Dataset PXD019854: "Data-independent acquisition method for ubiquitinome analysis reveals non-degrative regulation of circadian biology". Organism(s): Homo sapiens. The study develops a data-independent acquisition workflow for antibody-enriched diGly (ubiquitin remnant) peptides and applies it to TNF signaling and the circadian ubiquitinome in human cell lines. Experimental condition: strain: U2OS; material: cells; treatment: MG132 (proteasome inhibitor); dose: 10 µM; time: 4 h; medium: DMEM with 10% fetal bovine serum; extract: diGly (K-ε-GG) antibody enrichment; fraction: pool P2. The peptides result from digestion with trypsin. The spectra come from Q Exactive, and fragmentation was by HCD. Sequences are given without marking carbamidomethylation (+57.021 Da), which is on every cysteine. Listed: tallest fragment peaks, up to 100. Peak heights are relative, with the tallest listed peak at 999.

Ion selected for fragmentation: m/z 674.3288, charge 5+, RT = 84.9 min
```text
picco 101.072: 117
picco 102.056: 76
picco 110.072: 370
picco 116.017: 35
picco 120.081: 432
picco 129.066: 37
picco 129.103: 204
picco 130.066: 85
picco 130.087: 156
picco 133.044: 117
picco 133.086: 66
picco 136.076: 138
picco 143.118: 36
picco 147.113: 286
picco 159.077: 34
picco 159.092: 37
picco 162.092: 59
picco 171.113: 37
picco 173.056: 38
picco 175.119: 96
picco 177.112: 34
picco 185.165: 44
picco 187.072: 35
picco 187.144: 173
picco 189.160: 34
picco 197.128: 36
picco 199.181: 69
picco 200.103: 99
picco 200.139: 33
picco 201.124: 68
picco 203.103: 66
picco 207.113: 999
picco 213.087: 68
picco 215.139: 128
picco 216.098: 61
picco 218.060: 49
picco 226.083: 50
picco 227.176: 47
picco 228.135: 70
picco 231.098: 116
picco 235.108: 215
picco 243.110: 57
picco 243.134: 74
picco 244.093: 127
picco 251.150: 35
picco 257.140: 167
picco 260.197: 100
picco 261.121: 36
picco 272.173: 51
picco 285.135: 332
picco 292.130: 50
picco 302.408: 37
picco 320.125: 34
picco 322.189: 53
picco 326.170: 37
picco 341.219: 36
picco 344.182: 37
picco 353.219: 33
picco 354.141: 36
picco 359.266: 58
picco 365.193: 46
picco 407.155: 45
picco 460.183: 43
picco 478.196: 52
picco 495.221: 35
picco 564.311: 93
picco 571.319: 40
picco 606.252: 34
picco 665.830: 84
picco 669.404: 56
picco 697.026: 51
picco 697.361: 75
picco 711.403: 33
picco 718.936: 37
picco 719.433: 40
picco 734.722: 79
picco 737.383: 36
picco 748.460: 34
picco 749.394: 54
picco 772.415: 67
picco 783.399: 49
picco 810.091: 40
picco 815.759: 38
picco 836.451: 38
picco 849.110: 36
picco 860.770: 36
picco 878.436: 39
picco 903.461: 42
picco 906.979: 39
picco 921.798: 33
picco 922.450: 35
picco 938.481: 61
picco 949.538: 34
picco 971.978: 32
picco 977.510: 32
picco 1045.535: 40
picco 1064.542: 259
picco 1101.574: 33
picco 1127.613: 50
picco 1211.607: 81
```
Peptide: SFGDAQGCTELLNVAHK[+114.0429]YTM[+15.9949]EHFIEVIK (near certain)
Modified residues: a diglycine remnant of ubiquitin on K17 and oxidation on M20; Molecular formula: C148H227N39O47S2; Calculated monoisotopic mass: 3366.6013 Da; Precursor mass error: +1.9 ppm; Matched intensity: 50%; Bond coverage: 14 of 27; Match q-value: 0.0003; Protein: Kelch-like protein 4 (KLHL4, Q9C0H6); Protein's organism: Homo sapiens
Ions assigned: a2 207.113 | F immonium 120.081 | H immonium 110.072 | y1 147.113 | b2 235.108 | y1-H2O 129.103 | y1-NH3 130.087 | Y immonium 136.076 | GDA internal 244.093 | Q immonium 101.072 | C(cam) immonium 133.044 | y2 260.197 | y17³⁺ 734.722 | E immonium 102.056 | y16³⁺ M+1 697.361 | y18³⁺ 772.415 | y14²⁺ 938.481 | y3 359.266 | b5 478.196 | y16³⁺ 697.026 | b3 292.130 | b4 407.155 | b5-H2O 460.183 | TEL internal 344.182 | TEL-H2O internal 326.170 | LLN internal 341.219 | y20³⁺ 849.110 | b6 606.252 | FGD internal 320.125 | y6 748.460 | y17²⁺ 1101.574